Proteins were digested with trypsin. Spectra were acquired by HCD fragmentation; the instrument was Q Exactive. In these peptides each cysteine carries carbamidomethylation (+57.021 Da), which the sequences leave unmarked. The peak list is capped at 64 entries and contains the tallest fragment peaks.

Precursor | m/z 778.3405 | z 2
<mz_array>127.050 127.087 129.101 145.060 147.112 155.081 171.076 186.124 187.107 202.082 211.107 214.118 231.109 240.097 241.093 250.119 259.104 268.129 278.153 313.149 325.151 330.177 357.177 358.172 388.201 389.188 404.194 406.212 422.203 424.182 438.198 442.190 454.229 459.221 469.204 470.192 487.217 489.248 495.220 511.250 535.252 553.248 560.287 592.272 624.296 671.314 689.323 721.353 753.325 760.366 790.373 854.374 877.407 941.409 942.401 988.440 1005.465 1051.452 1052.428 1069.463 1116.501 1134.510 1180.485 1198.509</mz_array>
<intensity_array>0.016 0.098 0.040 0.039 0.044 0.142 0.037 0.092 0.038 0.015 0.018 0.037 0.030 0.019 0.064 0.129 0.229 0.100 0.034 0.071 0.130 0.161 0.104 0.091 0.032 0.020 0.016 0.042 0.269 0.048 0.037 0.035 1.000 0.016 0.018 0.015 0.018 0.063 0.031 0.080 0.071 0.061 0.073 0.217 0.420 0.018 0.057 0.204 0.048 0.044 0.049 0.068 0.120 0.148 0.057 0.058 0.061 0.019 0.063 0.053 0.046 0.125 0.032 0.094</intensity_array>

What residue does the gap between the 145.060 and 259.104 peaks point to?
With a residue mass of 114.043, asparagine (N) matches the gap of 114.044.

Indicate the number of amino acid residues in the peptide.
Peptide length = 14 residues.

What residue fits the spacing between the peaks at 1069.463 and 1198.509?
The gap equals 129.046 and corresponds to glutamate (E), which has a residue mass of 129.043.

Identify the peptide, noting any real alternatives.
GSNVEQSTEAM[Oxidation]QMK
How sure: very strong

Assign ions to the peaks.
  127.050 b2-H2O
  129.101 y1-H2O
  145.060 b2
  147.112 y1
  231.109 a3
  241.093 b3-H2O
  259.104 b3
  278.153 y2
  330.177 a4
  357.177 internal VEQ
  358.172 b4
  388.201 y3-H2O
  389.188 y3-NH3
  406.212 y3
  459.221 a5
  469.204 b5-H2O
  470.192 b5-NH3
  487.217 b5
  489.248 y4-CH4SO
  553.248 y4
  560.287 y5-CH4SO
  753.325 y6
  790.373 y7-CH4SO
  854.374 y7
  877.407 y8-CH4SO
  941.409 y8
  1005.465 y9-CH4SO
  1051.452 y9-H2O
  1052.428 y9-NH3
  1069.463 y9
  1134.510 y10-CH4SO
  1180.485 y10-H2O
  1198.509 y10

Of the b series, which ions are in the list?
b2, b3, b4 and b5.

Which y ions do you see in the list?
y1, y2, y3, y4, y6, y7, y8, y9 and y10.

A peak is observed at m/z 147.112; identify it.
The peak at m/z 147.112 is y1: the last residue (K), charge 1+.

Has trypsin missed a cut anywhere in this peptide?
Count: 0.